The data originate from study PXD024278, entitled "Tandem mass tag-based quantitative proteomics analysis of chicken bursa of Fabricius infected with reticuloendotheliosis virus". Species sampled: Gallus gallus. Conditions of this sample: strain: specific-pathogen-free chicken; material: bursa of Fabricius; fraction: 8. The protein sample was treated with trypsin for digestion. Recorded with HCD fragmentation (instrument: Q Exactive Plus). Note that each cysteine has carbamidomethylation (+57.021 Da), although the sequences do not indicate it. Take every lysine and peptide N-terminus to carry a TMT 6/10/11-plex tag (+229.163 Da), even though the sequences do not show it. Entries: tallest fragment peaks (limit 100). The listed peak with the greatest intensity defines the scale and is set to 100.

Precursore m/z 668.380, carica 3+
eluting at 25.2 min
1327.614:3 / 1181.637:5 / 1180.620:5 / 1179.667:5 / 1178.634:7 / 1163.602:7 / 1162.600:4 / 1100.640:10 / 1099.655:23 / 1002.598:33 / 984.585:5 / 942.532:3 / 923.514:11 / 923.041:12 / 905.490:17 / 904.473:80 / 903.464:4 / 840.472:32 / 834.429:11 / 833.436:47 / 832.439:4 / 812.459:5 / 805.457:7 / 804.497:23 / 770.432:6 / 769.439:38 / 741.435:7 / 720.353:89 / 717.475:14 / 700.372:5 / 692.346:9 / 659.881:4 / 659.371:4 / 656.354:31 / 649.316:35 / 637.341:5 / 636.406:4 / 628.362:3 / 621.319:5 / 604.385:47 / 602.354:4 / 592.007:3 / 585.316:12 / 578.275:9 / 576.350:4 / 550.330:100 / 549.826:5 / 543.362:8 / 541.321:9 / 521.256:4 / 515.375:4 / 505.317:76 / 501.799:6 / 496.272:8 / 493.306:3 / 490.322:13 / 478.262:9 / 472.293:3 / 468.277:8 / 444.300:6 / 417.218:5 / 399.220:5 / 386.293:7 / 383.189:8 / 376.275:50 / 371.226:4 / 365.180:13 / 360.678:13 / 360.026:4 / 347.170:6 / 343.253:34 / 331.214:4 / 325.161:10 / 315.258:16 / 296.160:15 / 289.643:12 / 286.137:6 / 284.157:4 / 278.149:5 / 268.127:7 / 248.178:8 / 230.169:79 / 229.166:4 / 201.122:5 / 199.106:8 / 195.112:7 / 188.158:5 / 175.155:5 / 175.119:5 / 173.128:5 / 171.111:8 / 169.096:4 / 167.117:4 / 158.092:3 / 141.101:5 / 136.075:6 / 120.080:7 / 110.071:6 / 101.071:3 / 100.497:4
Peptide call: SM[+15.9949]GGAAIAPPTSLVEK
Match probability: 99%
Alternative assignments: none close
Theoretical neutral mass: 2002.1175 Da
Backbone bonds with an ion: 12 of 15
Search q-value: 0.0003
From protein: Splicing factor 45 (RBM17, A0A8V0XUL9)
Organism: Gallus gallus
Precursor neutral mass: 2002.118 Da
Marked peaks:
  550.330 y8²⁺
  720.353 b6
  904.473 b8
  230.169 cleaved tag
  505.317 y2
  376.275 y1
  833.436 b7
  604.385 y3
  769.439 b7-CH4SO
  649.316 b5
  1002.598 y7
  840.472 b8-CH4SO
  656.354 b6-CH4SO
  1099.655 y8
  804.497 y5
  296.160 internal PPT
  717.475 y4
  585.316 b5-CH4SO
  578.275 b4
  541.321 y8-H2O²⁺
  383.189 internal PPTS
  496.272 internal PPTSL
  171.111 internal PT-CO
  199.106 internal PT
  195.112 internal PP
  268.127 internal PTS-H2O
  286.137 internal PTS
  501.799 y7²⁺
  278.149 internal PPT-H2O
  621.319 a5
  201.122 internal SL
  141.101 internal AP-CO
  173.128 internal SL-CO
  984.585 y7-H2O
  399.220 internal PTSL
  521.256 b3
  167.117 internal PP-CO
  169.096 internal AP